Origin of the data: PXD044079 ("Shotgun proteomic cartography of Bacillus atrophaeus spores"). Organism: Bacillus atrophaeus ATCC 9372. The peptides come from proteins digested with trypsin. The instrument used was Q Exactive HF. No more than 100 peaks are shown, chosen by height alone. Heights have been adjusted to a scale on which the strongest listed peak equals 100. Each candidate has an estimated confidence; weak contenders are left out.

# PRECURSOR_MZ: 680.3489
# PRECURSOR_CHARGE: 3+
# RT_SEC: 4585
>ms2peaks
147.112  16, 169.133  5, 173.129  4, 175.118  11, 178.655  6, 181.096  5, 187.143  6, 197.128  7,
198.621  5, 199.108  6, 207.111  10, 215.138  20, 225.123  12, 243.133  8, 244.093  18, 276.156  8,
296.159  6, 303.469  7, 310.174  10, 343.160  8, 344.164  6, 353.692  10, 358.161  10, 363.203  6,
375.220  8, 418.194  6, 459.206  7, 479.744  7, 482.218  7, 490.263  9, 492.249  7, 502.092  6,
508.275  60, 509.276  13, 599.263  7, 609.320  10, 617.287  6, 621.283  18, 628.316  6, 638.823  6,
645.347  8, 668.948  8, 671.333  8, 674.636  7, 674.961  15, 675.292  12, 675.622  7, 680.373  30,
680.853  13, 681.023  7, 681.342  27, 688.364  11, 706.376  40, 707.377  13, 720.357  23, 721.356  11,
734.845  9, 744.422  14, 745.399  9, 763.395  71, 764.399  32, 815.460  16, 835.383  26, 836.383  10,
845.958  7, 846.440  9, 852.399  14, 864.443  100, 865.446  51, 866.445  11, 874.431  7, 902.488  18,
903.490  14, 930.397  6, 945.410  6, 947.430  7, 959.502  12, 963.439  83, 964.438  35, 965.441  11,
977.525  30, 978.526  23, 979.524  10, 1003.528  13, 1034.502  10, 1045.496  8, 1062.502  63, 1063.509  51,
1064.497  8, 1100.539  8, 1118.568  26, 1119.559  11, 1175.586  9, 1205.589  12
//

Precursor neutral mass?
The calculation (m/z − 1.00728) × 3 returns 2038.025 Da.

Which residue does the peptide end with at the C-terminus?
Lysine [K].

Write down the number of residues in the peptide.
Residue count: 18.

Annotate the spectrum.
147.112 = y1 +K | 310.174 = y2 +Y | 508.275 = y4 +PT | 609.320 = y5 +T | 706.376 = y6 +P | 353.692 = y6++ | 763.395 = y7 +G | 864.443 = y8 +T | 977.525 = y9 +L | 363.203 = b3 +KAY | 492.249 = b4 +E | 621.283 = b5 +E | 720.357 = b6 +V | 835.383 = b7 +D | 418.194 = b7++ | 963.439 = b8 +Q | 482.218 = b8++ | 1062.502 = b9 +V | 1175.586 = b10 +L | 638.823 = b11++ +T | 490.263 = y4-H2O | 296.159 = y5-H2O++ | 688.364 = y6-H2O | 745.399 = y7-H2O | 846.440 = y8-H2O | 959.502 = y9-H2O | 1045.496 = b9-NH3 | 181.096 = internal PT-H2O | 187.143 = internal LT-CO | 197.128 = internal LT-H2O | 199.108 = internal PT | 215.138 = internal LT | 244.093 = internal DQ | 343.160 = internal VDQ | 358.161 = internal EEV | 509.276 = y4 isotope | 707.377 = y6 isotope | 721.356 = b6 isotope | 764.399 = y7 isotope | 836.383 = b7 isotope | 865.446 = y8 isotope | 866.445 = y8 2nd isotope | 964.438 = b8 isotope | 965.441 = b8 2nd isotope | 978.526 = y9 isotope | 979.524 = y9 2nd isotope | 1063.509 = b9 isotope

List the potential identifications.
KAYEEVDQVLTGPTPTYK
Estimated confidence: confident

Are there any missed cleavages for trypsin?
Yes, 1; the enzyme did not cut after K1.

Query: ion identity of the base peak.
What appears at m/z 864.443 is y8, namely the last 8 residues (TGPTPTYK), charge 1+.

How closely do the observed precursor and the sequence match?
Calculated m/z: 680.3492; error: -0.5 ppm.

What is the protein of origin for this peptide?
Bifunctional cytochrome P450/NADPH--P450 reductase (BATR1942_01195, A0ABN3Z921), residues 292 to 309.